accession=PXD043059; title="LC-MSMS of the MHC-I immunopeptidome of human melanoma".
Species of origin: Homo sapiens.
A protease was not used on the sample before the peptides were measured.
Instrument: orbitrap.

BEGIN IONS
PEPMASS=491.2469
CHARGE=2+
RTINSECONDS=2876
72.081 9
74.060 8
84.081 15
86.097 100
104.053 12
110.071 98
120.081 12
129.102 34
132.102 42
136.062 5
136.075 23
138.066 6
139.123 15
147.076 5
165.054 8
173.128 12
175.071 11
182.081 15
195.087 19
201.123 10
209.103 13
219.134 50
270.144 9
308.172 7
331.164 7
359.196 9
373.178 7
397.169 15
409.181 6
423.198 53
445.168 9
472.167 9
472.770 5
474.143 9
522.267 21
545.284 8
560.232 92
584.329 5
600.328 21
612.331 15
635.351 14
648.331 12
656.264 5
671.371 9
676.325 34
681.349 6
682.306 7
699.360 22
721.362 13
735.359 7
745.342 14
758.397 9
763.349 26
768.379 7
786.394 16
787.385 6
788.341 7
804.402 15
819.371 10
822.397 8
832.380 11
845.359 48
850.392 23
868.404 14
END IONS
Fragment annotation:
132.10  y1
219.13  y2
721.36  y7
868.40  y8
545.28  b5
676.33  b6
763.35  b7
850.39  b8
201.12  y2-H2O
804.40  y8-CH4SO
612.33  b6-CH4SO
699.36  b7-CH4SO
745.34  b7-H2O
373.18  b7-H2O++
786.39  b8-CH4SO
832.38  b8-H2O
648.33  a6
735.36  a7
822.40  a8
86.10  immonium L/I
104.05  immonium M
Suggested sequence: IM(ox)RAGMSSL
Confidence: 99%
Also possible: n/a
Elemental formula: C39H72N12O13S2
Monoisotopic mass: 980.4783 Da
Precursor error: +0.9 ppm
Cleavages seen: 6 of 8
Neutral mass: 980.479 Da